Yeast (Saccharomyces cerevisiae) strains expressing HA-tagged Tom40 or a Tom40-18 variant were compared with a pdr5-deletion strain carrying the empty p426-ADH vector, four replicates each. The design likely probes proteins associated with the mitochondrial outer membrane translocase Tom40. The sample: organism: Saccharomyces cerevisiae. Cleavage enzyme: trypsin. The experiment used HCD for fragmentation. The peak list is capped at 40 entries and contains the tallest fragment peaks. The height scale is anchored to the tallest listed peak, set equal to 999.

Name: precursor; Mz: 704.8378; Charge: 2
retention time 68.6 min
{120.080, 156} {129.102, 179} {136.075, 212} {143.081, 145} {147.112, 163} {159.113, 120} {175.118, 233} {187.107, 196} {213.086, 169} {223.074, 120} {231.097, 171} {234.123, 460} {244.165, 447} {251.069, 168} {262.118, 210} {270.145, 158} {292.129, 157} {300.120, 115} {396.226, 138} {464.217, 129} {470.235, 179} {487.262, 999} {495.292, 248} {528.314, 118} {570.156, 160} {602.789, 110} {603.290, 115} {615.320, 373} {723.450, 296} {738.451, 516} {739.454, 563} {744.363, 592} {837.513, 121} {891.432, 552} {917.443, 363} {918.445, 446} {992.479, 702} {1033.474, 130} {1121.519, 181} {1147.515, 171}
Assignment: VSTETFEQPSQR
Reliability: near certain, 99%
Modified residues: none | Error: -1.4 ppm | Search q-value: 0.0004 | Stretches of unproven order: V1-S2, P9-Q11
Marked peaks: 120.080: imm. F | 159.113: a2 | 175.118: y1 | 187.107: b2 | 213.086: TE-H2O internal | 231.097: TE internal | 270.145: b3-H2O | 470.235: y4-NH3 | 487.262: y4 | 615.320: y5 | 744.363: y6 | 891.432: y7 | 992.479: y8 | 1121.519: y9